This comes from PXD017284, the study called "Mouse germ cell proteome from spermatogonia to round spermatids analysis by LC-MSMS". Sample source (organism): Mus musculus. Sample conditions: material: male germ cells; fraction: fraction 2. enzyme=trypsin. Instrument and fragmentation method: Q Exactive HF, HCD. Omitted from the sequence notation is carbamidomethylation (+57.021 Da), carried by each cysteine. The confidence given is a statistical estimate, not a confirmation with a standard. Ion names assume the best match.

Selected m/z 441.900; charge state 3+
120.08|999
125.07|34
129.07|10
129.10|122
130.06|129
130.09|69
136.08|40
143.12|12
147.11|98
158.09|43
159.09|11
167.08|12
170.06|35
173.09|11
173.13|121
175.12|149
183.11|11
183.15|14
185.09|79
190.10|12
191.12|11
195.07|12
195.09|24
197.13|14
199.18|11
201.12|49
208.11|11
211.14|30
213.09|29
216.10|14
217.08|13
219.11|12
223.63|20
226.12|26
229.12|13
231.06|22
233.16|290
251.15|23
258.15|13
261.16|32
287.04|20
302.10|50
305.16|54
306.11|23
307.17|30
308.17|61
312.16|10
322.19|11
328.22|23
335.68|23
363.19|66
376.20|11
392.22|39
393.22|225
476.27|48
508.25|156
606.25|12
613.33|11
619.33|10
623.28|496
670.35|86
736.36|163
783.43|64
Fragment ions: 147.11 (y1) | 363.19 (y3) | 476.27 (y4) | 613.33 (y5) | 307.17 (y5++) | 670.35 (y6) | 335.68 (y6++) | 783.43 (y7) | 392.22 (y7++) | 213.09 (b2) | 129.10 (y1-H2O) | 130.09 (y1-NH3) | 258.15 (y2-H2O) | 173.09 (y3-H2O++) | 195.07 (b2-H2O) | 185.09 (a2)
ID: DPQSILGHLSEK
Probability: 0.99
PTMs: none
Theoretical neutral mass: 1322.6830 Da
Intensity explained: 18%
Cleavages seen: 7 of 11
Species: Mus musculus
Neutral mass: 1322.678 Da
Order taken from the database: D1-P2, Q3-I5, S10-E11